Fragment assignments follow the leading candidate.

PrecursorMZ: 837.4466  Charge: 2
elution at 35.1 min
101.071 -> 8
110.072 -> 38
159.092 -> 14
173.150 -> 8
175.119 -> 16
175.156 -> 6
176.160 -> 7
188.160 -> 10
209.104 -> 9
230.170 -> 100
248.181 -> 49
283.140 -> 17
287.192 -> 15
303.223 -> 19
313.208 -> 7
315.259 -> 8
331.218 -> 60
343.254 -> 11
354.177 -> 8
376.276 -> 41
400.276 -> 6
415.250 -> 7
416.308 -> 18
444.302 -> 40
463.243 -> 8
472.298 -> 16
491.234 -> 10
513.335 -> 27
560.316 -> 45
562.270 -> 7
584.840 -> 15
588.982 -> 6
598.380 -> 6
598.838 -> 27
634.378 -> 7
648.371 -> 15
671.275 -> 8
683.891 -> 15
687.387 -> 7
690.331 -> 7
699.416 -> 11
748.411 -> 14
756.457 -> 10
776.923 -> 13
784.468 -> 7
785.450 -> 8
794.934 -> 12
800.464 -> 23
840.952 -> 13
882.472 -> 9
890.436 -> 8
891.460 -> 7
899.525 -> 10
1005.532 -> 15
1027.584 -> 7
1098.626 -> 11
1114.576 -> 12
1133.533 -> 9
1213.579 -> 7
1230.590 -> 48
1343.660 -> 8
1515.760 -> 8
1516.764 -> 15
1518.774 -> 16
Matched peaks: immonium W at 159.092 | y1 at 175.119 | intact tag at 230.170 | a1 at 303.223 | b1 at 331.218 | a2 at 416.308 | b2 at 444.302 | y5 at 560.316 | b4 at 598.380 | int PGWNTD at 671.275 | y8 at 890.436 | b8 at 1114.576 | y10 at 1133.533 | y11 at 1230.590
Possible identities:
- (+229.16)-TLPGWNTDISNAR (99%)
PTMs: a TMT 6/10/11-plex tag on the N-terminus
Formula: C70[13C]4H117N20[15N]O23
Bond coverage: 7 of 12
Precursor neutral mass: 1672.879 Da

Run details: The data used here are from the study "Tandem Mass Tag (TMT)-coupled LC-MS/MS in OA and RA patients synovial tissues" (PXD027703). Sample from Homo sapiens. Recorded for this sample: run type: fraction series; material: synovial tissue; mixed groups: rheumatoid arthritis pools and osteoarthritis pools; extract: high pH reversed-phase peptide fraction. Protease for the digest: trypsin. Precursors were fragmented using HCD; instrument: Q Exactive.